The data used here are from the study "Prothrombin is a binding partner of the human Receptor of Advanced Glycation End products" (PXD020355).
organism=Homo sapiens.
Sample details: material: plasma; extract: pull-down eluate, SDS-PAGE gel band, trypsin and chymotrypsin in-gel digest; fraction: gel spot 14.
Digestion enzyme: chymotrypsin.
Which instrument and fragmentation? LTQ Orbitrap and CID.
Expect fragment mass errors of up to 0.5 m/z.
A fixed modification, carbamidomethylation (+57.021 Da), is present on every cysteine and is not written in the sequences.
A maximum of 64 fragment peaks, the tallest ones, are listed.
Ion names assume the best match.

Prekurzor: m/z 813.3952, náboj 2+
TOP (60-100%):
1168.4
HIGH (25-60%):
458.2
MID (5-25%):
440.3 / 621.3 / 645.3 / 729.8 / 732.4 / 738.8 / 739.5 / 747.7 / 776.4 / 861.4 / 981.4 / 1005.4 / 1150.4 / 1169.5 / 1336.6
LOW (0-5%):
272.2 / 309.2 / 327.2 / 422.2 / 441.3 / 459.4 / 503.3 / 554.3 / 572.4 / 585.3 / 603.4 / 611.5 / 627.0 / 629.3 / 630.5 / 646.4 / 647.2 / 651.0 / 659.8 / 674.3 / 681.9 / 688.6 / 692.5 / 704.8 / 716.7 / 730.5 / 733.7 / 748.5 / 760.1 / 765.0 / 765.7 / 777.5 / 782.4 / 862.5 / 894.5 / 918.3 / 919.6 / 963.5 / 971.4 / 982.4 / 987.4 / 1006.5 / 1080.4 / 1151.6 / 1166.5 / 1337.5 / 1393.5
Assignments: 458.2 = y5; 621.3 = y6 +Y; 894.5 = y9 +EGS; 981.4 = y10 +S; 1080.4 = y11 +V; 645.3 = b6; 732.4 = b7 +S; 861.4 = b8 +E; 918.3 = b9 +G; 1005.4 = b10 +S; 1168.4 = b11 +Y; 1336.6 = b13 +PA; 1393.5 = b14 +G; 440.3 = y5-H2O; 963.5 = y10-H2O; 987.4 = b10-H2O; 1150.4 = b11-H2O; 738.8 = b15-H2O++; 441.3 = y5-H2O M+1; 459.4 = y5 M+1; 646.4 = b6 M+1; 862.5 = b8 M+1; 982.4 = y10 M+1; 1006.5 = b10 M+1; 1169.5 = b11 M+1; 1337.5 = b13 M+1
Call: KVGTCVSEGSYPAGTL [99%]
Modified residues: only the fixed ones
Chemical formula: C69H112N18O25S
Calculated monoisotopic mass: 1624.7767 Da
Error: -0.5 ppm
Share of listed intensity explained: 71%
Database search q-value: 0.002
Source protein: Advanced glycosylation end product-specific receptor (AGER, Q15109)
Taxon: Homo sapiens
Neutral mass: 1624.776 Da
Specificity: one end was not made by the enzyme